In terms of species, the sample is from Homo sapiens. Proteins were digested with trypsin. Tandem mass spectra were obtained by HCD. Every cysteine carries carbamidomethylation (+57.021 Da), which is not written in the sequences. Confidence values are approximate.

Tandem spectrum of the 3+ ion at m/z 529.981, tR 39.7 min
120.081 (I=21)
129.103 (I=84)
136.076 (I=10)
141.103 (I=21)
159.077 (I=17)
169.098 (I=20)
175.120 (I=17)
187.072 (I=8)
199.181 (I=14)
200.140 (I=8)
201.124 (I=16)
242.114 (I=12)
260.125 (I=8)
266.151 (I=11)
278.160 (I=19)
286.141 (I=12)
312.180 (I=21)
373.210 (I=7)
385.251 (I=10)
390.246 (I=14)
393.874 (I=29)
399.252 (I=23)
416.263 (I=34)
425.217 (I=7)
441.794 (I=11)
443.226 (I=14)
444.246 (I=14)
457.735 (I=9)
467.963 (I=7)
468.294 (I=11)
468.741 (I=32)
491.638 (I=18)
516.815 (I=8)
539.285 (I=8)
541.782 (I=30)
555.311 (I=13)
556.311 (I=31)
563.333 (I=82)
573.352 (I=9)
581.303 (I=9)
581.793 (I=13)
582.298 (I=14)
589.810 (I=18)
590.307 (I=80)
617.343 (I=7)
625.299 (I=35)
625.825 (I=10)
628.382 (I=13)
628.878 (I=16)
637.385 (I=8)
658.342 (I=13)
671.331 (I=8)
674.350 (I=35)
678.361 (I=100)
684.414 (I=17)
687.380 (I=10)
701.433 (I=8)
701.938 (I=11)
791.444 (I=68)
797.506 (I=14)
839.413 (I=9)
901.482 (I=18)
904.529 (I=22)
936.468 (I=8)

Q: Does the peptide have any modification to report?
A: Modifications to report: none.

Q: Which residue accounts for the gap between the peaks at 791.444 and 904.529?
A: Subtraction gives 113.085, which matches the residue mass of leucine or isoleucine (L/I) (113.084).

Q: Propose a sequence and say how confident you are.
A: DAKQIKIIDFGLAR
Confidence: secure

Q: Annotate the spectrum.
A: 120.08 = F immonium | 159.08 = a2 | 175.12 = y1 | 187.07 = b2 | 200.14 = internal AK | 390.25 = b7-H2O++ | 399.25 = b7++ | 416.26 = y4 | 425.22 = b4-H2O | 443.23 = b4 | 467.96 = y12+++ | 468.29 = y12+++ 13C | 491.64 = y13+++ | 516.82 = y9++ | 539.29 = b5-NH3 | 556.31 = b5 | 563.33 = y5 | 573.35 = y10++ | 628.38 = y11-H2O++ | 628.88 = y11-NH3++ | 637.39 = y11++ | 678.36 = y6 | 701.43 = y12++ | 701.94 = y12++ 13C | 791.44 = y7 | 904.53 = y8